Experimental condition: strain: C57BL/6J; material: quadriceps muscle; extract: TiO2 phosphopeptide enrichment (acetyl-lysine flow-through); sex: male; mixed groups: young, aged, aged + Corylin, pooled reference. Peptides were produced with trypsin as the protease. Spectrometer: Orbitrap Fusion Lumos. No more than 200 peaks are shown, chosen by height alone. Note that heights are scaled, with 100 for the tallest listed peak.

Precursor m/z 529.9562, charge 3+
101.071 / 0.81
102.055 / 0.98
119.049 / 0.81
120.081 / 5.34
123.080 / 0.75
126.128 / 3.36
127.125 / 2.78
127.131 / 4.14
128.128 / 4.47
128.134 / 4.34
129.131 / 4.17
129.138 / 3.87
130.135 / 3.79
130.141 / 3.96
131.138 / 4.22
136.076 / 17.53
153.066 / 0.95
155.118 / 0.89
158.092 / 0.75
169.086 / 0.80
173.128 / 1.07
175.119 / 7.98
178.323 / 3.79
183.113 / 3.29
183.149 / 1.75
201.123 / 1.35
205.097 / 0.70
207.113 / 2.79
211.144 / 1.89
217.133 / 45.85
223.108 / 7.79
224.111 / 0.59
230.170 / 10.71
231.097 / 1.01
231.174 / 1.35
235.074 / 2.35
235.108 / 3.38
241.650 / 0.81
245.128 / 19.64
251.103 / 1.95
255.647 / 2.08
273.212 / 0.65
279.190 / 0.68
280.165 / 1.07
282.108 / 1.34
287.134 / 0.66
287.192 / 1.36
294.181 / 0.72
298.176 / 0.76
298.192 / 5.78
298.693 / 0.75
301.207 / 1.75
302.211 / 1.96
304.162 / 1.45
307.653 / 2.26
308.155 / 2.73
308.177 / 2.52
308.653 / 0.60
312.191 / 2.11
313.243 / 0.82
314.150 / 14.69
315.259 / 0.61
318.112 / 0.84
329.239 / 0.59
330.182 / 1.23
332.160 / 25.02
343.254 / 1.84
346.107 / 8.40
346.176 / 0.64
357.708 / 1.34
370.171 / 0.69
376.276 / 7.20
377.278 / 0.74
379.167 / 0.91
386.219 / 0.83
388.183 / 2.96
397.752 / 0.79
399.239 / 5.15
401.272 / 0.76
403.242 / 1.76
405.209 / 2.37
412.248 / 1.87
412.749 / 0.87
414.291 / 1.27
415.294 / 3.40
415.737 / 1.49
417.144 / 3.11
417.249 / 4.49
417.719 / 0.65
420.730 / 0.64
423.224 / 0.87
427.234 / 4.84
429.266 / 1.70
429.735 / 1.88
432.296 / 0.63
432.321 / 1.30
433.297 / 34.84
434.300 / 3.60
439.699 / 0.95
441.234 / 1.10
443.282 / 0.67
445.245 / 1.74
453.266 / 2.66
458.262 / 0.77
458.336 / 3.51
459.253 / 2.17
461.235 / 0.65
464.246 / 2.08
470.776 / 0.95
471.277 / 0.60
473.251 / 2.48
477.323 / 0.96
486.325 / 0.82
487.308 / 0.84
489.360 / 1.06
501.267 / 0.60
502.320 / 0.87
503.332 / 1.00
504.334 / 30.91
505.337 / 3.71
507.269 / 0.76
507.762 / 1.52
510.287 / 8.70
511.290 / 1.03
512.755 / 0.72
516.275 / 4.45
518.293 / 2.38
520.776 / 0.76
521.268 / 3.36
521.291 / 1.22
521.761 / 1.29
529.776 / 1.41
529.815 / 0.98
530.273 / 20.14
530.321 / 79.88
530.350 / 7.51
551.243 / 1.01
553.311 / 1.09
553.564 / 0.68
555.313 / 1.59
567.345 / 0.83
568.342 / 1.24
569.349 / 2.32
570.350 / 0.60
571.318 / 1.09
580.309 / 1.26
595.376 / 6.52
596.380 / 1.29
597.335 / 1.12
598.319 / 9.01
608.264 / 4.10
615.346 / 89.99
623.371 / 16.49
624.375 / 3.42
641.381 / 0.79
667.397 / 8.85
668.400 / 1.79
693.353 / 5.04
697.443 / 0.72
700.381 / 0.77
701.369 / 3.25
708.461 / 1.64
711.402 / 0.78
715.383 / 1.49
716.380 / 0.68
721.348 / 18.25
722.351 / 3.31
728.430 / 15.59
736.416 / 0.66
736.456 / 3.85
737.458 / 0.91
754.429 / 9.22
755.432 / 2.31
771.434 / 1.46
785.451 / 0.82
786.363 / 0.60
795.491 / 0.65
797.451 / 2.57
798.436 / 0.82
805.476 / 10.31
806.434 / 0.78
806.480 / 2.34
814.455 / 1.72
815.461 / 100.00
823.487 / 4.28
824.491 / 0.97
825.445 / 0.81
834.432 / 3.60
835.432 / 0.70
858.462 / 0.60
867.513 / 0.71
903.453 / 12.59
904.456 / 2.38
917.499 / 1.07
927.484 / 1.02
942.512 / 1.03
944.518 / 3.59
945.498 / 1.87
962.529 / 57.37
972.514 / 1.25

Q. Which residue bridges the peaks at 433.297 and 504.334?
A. The separation is 71.037, consistent with alanine (A) at residue mass 71.037.

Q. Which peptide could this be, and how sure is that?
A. (tmt)-GPS(ph)GLLSYAGK(tmt)
Confidence: 0.99
Runners-up: n/a

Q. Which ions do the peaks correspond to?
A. 126.128: reporter; 127.125: reporter; 127.131: reporter; 128.128: reporter; 128.134: reporter; 129.131: reporter; 129.138: reporter; 130.135: reporter; 130.141: reporter; 131.138: reporter; 136.076: Y immonium; 230.170: intact tag; 231.174: intact tag M+1; 287.192: b1; 376.276: y1; 377.278: y1 M+1; 433.297: y2; 434.300: y2 M+1; 453.266: b3-H3PO4; 486.325: y3-H2O; 487.308: y3-NH3; 504.334: y3; 505.337: y3 M+1; 510.287: b4-H3PO4; 511.290: b4-H3PO4 M+1; 551.243: b3; 608.264: b4; 623.371: b5-H3PO4; 624.375: b5-H3PO4 M+1; 667.397: y4; 668.400: y4 M+1; 693.353: a5; 721.348: b5; 722.351: b5 M+1; 736.416: y5-H2O; 736.456: b6-H3PO4; 737.458: b6-H3PO4 M+1; 754.429: y5; 755.432: y5 M+1; 806.434: a6; 823.487: b7-H3PO4; 824.491: b7-H3PO4 M+1; 834.432: b6; 835.432: b6 M+1; 867.513: y6; 903.453: b7-H2O; 904.456: b7-H2O M+1

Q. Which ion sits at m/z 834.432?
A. The signal at m/z 834.432 corresponds to b6, namely the first 6 residues (GPSGLL), charge 1+.

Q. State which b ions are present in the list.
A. b1, b3, b4, b5 and b6.

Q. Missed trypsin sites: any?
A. Missed sites: 0.

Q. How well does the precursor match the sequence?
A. Theory gives m/z 529.9564; the error is then -0.5 ppm.